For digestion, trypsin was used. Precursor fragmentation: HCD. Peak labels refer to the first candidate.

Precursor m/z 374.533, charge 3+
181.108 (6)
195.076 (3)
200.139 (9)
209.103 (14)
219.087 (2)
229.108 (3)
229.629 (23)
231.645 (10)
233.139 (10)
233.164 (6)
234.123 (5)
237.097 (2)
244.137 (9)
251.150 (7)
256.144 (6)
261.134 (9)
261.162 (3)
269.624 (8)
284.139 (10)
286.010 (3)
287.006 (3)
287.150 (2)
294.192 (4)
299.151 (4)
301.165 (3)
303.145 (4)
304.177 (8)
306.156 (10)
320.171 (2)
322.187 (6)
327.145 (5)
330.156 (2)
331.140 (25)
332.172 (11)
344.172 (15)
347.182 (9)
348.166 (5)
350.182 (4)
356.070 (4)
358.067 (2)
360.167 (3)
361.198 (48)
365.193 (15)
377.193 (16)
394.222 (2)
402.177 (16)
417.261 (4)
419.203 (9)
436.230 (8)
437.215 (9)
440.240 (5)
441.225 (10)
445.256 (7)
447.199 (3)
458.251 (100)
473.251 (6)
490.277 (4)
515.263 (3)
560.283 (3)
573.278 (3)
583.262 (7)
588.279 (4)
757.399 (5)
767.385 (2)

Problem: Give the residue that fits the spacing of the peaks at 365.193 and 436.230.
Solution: Observed difference: 71.037. Matching residue: alanine (A). Residue mass: 71.037.

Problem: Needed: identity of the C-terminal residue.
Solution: R (arginine).

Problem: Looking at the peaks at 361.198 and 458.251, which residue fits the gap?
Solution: The separation is 97.053, consistent with proline (P) at residue mass 97.053.

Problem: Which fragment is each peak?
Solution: {"181.108": "HA-CO internal", "200.139": "a2", "209.103": "HA internal", "229.629": "y3++", "251.150": "IH internal", "256.144": "PW-CO internal", "284.139": "PW internal", "322.187": "IHA internal", "344.172": "y2-NH3", "347.182": "b3-H2O", "348.166": "b3-NH3", "361.198": "y2", "365.193": "b3", "419.203": "b4-NH3", "436.230": "b4", "437.215": "HAID internal", "440.240": "y3-H2O", "441.225": "y3-NH3", "458.251": "y3", "573.278": "y4", "757.399": "y6"}

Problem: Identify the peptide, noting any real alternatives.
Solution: NIHAIDPWR, firm

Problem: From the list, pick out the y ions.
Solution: y2, y3, y4 and y6.

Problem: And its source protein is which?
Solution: magnesium chelatase (CT1955, H2VFJ5), residues 903 to 911.